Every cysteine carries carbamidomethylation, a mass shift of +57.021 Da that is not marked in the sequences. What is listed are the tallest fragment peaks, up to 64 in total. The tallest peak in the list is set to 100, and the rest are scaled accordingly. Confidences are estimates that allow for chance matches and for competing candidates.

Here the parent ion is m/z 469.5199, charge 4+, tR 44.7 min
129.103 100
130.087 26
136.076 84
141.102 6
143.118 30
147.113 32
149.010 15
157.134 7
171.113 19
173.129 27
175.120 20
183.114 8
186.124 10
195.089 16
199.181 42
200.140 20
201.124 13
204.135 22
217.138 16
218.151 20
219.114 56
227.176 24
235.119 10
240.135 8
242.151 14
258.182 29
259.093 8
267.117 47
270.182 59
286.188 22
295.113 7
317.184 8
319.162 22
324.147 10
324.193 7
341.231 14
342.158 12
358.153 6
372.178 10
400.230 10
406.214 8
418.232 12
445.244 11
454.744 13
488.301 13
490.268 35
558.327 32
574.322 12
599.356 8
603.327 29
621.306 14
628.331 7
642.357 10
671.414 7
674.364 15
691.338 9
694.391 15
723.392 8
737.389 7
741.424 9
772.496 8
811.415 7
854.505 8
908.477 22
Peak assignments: y1-H2O = 129.103; y1-NH3 = 130.087; Imm-Y = 136.076; a2 = 143.118; y1 = 147.113; b2 = 171.113; y2-H2O = 200.140; y2-NH3 = 201.124; y2 = 218.151; internal-GLA = 242.151; internal-GHY = 358.153; internal-EEL = 372.178; y7++ = 406.214; y8++ = 454.744; y6 = 674.364; internal-PHGHYV = 691.338; b7-H2O = 723.392; b7 = 741.424; y7 = 811.415; b8 = 854.505; y8 = 908.477
Candidates, best first:
1. LGLAKEELLPHGHYVAK [99%]
PTMs: none | Elemental formula: C87H139N23O23 | Calculated mass: 1874.0414 Da | Precursor mass error: +4.8 ppm | Explained intensity: 38% | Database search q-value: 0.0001 | Protein: Formate--tetrahydrofolate ligase (ftsH, Q1PUK7) | Protein positions: 31-47 | Organism: Kuenenia stuttgartiensis | Neutral mass: 1874.050 Da

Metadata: The study's record names Candidatus Kuenenia stuttgartensis and Candidatus Brocadia sapporoensis. Sample details: material: enrichment culture biomass. Proteins were subjected to digestion with trypsin. Measured on Q Exactive (HCD).